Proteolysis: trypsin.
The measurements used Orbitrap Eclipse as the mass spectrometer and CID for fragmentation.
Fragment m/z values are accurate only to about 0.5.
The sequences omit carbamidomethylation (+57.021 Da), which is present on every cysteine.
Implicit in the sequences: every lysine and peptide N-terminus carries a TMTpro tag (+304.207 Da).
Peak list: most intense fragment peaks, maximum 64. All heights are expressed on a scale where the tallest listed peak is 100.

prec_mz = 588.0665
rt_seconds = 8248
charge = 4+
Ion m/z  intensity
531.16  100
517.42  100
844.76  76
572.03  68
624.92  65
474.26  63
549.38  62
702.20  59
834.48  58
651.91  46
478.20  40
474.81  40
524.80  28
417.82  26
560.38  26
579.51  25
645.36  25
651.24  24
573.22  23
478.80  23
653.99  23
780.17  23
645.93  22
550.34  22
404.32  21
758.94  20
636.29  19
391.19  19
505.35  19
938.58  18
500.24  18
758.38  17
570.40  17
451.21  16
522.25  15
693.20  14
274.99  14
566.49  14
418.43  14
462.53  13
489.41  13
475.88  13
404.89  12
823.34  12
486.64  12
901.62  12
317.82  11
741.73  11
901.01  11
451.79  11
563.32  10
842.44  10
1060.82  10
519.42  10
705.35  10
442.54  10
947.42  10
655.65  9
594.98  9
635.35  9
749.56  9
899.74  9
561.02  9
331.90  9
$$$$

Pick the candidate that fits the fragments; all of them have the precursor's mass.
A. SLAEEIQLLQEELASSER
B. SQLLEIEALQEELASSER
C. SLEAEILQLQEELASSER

SLEAEILQLQEELASSER, candidate C. b and y ions matched: 13 for A, 6 for B and 15 for C.

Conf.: very strong, 99%
Ions assigned: 391.19: y(3); 478.20: y(4); 549.38: y(5); 331.90: y(6) 2+; 524.80: y(9) 2+; 702.20: y(12) 2+; 758.38: y(13) 2+; 823.34: y(14) 2+; 505.35: b(2); 705.35: b(4); 834.48: b(5); 947.42: b(6); 1060.82: b(7); 780.17: b(11) 2+; 844.76: b(12) 2+; 901.01: b(13) 2+; 645.36: y(11) 2+ or y(6)-NH3; 550.34: y(5) iso1